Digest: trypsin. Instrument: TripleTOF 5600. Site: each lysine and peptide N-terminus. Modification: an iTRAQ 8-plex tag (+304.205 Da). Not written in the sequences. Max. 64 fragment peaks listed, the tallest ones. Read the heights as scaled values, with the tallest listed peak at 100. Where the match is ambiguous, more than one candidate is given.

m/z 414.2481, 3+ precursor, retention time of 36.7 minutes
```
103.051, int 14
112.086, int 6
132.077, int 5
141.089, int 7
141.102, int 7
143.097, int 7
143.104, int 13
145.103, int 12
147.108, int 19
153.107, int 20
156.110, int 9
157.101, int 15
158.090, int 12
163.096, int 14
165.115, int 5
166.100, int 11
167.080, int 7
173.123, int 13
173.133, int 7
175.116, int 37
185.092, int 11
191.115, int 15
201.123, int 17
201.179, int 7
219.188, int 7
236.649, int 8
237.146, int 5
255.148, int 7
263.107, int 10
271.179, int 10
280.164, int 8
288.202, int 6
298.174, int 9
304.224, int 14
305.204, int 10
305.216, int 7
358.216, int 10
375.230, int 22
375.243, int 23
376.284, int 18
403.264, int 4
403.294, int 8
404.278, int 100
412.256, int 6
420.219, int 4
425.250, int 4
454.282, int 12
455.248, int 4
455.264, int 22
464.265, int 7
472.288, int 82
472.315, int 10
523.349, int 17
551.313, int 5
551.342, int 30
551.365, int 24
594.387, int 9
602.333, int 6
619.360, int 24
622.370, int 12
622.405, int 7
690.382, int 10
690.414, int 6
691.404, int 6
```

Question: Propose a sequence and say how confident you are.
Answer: VFAFPSLR (99%)

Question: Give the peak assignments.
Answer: b1+ 404.278; y4+ 472.288; y1+ 175.116; b2+ 551.342; y5+ 619.360; y4-NH3+ 455.264; y3+ 375.230; a1+ 376.284; a2+ 523.349; internal-SL 201.123; y4-H2O+ 454.282; y1-NH3+ 158.090; b3+ 622.370; internal-PS 185.092; y2-NH3+ 271.179; y6+ 690.382; internal-PSL 298.174; a3+ 594.387; internal-PSL-H2O 280.164; y4++ 236.649; internal-PS-H2O 167.080; y5-NH3+ 602.333; y2+ 288.202; imm R-NH3 112.086

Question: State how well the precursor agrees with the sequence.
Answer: With a calculated m/z of 414.2500, the error comes to -4.6 ppm.

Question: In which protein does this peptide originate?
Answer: Glycosyl transferase family 1 (TEU_03835, A0A097QSV5), residues 281 to 288.

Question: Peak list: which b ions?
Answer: b1, b2 and b3.